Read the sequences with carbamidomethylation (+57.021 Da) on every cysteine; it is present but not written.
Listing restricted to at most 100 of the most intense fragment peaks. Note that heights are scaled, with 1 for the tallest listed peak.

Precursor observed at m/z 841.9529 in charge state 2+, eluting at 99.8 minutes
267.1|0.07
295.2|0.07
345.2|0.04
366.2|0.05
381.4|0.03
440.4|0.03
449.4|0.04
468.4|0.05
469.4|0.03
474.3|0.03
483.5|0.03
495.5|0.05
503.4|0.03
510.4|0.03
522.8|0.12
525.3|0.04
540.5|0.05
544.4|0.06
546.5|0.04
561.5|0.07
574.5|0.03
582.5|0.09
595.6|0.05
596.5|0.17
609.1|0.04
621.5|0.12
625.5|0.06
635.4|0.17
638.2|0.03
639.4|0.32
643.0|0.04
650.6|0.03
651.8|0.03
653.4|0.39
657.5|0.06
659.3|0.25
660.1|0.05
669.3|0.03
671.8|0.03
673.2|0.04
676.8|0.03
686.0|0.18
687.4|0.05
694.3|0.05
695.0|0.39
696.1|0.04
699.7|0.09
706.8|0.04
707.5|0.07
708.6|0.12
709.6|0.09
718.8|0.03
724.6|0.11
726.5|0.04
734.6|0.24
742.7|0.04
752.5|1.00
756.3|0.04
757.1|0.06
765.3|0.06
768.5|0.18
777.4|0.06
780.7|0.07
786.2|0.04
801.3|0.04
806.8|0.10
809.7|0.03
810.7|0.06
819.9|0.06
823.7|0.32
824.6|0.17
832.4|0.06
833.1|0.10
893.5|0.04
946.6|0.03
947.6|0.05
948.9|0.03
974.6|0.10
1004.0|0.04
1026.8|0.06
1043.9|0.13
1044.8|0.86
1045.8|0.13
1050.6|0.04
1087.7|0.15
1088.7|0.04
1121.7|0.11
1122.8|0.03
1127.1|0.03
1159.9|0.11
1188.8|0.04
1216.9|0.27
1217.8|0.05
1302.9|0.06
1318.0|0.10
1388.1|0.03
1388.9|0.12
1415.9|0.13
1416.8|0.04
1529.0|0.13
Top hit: FFATGDPTHITNIIK(+8)
Confidence: 0.99
Mass error: -0.4 ppm
Matched intensity: 43%
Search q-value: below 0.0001
Protein match: Glutamate racemase (murI, A6QG53)
Organism: Staphylococcus aureus
Annotated peaks: 381.4 [y3], 495.5 [y4], 596.5 [y5], 709.6 [y6], 1044.8 [y9], 1159.9 [y10], 1216.9 [y11], 609.1 [y11^2], 1318.0 [y12], 1388.9 [y13], 695.0 [y13^2], 768.5 [y14^2], 295.2 [b2], 639.4 [b6], 974.6 [b9], 1087.7 [b10], 1188.8 [b11], 1302.9 [b12], 1415.9 [b13], 708.6 [b13^2], 1529.0 [b14], 1026.8 [y9-H2O], 686.0 [y13-H2O^2], 449.4 [b4-H2O], 621.5 [b6-H2O], 946.6 [a9], 833.1 [precursor-H2O^2], 1045.8 [y9 13C], 1088.7 [b10 13C], 1217.8 [y11 13C], 1416.8 [b13 13C]

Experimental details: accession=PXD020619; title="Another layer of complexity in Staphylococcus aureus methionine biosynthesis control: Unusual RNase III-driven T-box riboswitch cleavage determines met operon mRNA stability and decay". The sample is from Staphylococcus aureus subsp. aureus str. Newman. The digesting enzyme was trypsin. Fragmentation was done with CID. Low-resolution MS/MS; allow 0.5 m/z on fragment masses.